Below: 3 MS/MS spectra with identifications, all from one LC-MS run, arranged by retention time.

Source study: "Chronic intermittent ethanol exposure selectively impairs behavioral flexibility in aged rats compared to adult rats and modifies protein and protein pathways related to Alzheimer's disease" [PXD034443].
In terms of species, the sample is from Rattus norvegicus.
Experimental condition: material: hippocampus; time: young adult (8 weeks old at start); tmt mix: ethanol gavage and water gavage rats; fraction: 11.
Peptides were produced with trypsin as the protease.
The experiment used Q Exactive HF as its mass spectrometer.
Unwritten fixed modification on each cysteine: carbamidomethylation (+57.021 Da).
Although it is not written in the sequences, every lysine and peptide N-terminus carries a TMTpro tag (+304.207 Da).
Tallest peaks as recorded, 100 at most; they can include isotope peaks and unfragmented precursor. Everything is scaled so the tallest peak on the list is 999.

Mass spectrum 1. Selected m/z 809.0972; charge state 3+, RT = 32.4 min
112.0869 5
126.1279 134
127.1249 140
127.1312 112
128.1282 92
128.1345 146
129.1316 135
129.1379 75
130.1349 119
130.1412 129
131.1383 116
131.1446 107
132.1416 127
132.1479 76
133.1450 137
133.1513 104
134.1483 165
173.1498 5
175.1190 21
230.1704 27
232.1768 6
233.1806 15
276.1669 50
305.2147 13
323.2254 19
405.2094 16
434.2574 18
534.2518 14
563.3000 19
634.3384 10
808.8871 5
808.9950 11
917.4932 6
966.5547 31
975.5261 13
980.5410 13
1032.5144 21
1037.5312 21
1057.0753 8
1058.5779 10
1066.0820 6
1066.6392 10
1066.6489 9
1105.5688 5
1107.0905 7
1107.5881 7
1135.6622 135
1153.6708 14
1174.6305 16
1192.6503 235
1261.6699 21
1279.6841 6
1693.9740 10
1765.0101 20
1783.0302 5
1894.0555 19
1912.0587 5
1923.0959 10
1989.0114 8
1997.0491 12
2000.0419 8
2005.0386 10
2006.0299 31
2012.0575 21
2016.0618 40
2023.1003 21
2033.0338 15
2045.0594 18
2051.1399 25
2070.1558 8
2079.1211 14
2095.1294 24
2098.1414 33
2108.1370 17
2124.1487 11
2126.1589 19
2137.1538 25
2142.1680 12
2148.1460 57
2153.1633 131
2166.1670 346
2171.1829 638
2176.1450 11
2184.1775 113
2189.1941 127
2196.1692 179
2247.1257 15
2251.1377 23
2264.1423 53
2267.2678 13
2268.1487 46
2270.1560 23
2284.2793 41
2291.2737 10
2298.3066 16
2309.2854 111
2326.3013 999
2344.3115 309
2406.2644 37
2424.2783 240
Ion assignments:
y1 +R	175.1190
y2 +T	276.1669
y3 +E	405.2094
y4 +E	534.2518
y5 +K	966.5547
y7 +PE	1192.6503
b1 +E	434.2574
b2 +E	563.3000
b3 +A	634.3384
b4 +K	1066.6392
y7-18	1174.6305
y8-98	1261.6699
y9-98	1693.9740
y10-98	1765.0101
y11-98	1894.0555
b5-98	1135.6622
b9-98	1923.0959
imm. R-17	112.0869
tag ion	305.2147
reporter	126.1279
reporter	127.1249
reporter	127.1312
reporter	128.1282
reporter	128.1345
reporter	129.1316
reporter	129.1379
reporter	130.1349
reporter	130.1412
reporter	131.1383
reporter	131.1446
reporter	132.1416
reporter	132.1479
reporter	133.1450
reporter	133.1513
reporter	134.1483
Ranking:
- EEAKS(+79.97)PEKEETR, probability 98%

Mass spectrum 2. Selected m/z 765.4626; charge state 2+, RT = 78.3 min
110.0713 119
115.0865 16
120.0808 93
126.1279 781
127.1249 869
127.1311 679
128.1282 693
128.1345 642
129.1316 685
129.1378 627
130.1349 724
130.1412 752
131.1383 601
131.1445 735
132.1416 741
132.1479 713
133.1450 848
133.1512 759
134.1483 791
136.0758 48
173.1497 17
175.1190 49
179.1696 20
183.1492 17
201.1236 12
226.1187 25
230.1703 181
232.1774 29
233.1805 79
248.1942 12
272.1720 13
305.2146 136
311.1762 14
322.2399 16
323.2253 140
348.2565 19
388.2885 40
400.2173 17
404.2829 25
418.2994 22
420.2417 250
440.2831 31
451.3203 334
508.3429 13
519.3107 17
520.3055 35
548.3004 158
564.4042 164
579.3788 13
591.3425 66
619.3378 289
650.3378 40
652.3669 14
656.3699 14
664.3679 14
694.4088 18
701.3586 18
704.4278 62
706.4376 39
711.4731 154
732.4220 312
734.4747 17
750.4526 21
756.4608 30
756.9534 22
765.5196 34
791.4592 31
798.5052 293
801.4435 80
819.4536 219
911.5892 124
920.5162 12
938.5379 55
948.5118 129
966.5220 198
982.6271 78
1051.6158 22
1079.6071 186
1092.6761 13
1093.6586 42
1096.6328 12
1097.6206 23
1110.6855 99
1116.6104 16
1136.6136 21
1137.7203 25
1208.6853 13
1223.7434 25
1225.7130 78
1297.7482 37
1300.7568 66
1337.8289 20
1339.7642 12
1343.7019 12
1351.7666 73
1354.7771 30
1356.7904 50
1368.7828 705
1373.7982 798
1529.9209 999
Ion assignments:
y1 +K	451.3203
y2 +L	564.4042
y3 +F	711.4731
y4 +S	798.5052
y5 +L	911.5892
y6 +A	982.6271
y7 +Q	1110.6855
b1 +D	420.2417
b2 +Q	548.3004
b3 +A	619.3378
b4 +L	732.4220
b5 +S	819.4536
b6 +F	966.5220
b7 +L	1079.6071
y7-18	1092.6761
y7-17	1093.6586
b5-18	801.4435
b6-18	948.5118
a2	520.3055
a3	591.3425
a4	704.4278
a5	791.4592
a7	1051.6158
p-18^2	756.4608
p	1529.9209
int(LS)	201.1236
int(QALS)	400.2173
imm. F	120.0808
tag ion	305.2146
reporter	126.1279
reporter	127.1249
reporter	127.1311
reporter	128.1282
reporter	128.1345
reporter	129.1316
reporter	129.1378
reporter	130.1349
reporter	130.1412
reporter	131.1383
reporter	131.1445
reporter	132.1416
reporter	132.1479
reporter	133.1450
reporter	133.1512
reporter	134.1483
Ranking:
- DQALSFLK, probability 99%

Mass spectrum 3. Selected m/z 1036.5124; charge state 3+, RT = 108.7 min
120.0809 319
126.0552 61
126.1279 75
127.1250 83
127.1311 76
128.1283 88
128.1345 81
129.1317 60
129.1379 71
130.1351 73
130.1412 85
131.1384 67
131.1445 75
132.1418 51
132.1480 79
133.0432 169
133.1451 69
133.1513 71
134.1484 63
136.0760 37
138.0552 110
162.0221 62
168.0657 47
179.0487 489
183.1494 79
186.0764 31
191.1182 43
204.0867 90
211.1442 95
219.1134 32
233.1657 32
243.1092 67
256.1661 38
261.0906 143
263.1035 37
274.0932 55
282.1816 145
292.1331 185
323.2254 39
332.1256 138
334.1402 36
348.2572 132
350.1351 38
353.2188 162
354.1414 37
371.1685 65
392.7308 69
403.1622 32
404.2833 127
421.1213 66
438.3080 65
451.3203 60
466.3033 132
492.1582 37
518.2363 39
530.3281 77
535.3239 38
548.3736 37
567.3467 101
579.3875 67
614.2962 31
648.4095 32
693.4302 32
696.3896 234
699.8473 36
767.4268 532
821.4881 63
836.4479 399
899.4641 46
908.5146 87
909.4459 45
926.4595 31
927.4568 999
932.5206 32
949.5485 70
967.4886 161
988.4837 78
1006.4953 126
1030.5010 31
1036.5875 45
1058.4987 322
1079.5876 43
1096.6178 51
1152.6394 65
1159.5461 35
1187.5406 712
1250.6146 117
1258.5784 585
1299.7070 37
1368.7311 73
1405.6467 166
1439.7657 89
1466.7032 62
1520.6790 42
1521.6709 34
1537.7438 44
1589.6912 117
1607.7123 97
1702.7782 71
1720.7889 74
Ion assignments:
y1 +C	179.0487
y2 +L	292.1331
b1 +V	404.2833
b2 +Y	567.3467
b3 +E	696.3896
b4 +A	767.4268
b5 +C	927.4568
b6 +M	1058.4987
b7 +E	1187.5406
b8 +A	1258.5784
b9 +F	1405.6467
b10 +D	1520.6790
b11 +S	1607.7123
b12 +L	1720.7889
b5-18	909.4459
b11-18	1589.6912
b12-18	1702.7782
a5	899.4641
a7	1159.5461
p-18^3	1030.5010
int(LP-28)	183.1494
int(AF-28)	191.1182
int(LP)	211.1442
int(AF)	219.1134
int(NQ)	243.1092
int(LAA)	256.1661
int(ME)	261.0906
int(FD)	263.1035
int(PLA)	282.1816
int(MEA)	332.1256
int(AFD)	334.1402
int(FDS)	350.1351
int(PLAA)	353.2188
int(NQQ)	371.1685
int(CME)	421.1213
int(PLAAL)	466.3033
int(EACM)	492.1582
int(NQQF)	518.2363
int(PLAALL)	579.3875
imm. F	120.0809
imm. C(cam)	133.0432
imm. Y	136.0760
reporter	126.1279
reporter	127.1250
reporter	127.1311
reporter	128.1283
reporter	128.1345
reporter	129.1317
reporter	129.1379
reporter	130.1351
reporter	130.1412
reporter	131.1384
reporter	131.1445
reporter	132.1418
reporter	132.1480
reporter	133.1451
reporter	133.1513
reporter	134.1484
b10 iso1	1521.6709
Ranking:
- VYEACMEAFDSLPLAALLNQQFLC, probability 99%